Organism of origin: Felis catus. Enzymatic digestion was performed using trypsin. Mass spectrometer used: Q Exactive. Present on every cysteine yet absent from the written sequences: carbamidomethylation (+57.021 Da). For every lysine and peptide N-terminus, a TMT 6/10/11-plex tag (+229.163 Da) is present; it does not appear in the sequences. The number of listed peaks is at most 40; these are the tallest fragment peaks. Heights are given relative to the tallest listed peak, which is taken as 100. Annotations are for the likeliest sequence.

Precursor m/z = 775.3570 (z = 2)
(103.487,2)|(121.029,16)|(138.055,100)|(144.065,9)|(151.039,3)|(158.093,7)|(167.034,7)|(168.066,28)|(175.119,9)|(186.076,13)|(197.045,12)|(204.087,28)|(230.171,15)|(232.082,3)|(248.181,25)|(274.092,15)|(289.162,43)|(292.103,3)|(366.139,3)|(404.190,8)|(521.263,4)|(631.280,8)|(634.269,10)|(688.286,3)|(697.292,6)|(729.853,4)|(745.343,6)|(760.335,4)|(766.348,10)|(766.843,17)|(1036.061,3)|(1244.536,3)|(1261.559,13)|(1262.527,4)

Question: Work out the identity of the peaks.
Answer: 175.119 [y1 +R], 289.162 [y3 +GG], 404.190 [y4 +N(+0.98)], 760.335 [y7 +PCV], 634.269 [b3 +ECD], 1261.559 [b8], 631.280 [b8(2+)], 158.093 [y1-NH3], 1244.536 [b8-NH3], 766.348 [parent-H2O(2+)], 766.843 [parent-NH3(2+)], 230.171 [tag ion]

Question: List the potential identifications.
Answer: {"ECDRPCVN(+0.98)GGR": "99%"}

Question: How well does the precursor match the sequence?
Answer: Error +1.2 ppm vs. calculated m/z 775.3561.

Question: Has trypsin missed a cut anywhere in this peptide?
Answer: It has none.

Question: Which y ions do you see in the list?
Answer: y1, y3, y4 and y7.

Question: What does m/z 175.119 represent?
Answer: The peak at m/z 175.119 belongs to y1, i.e. the last residue (R), charge 1+.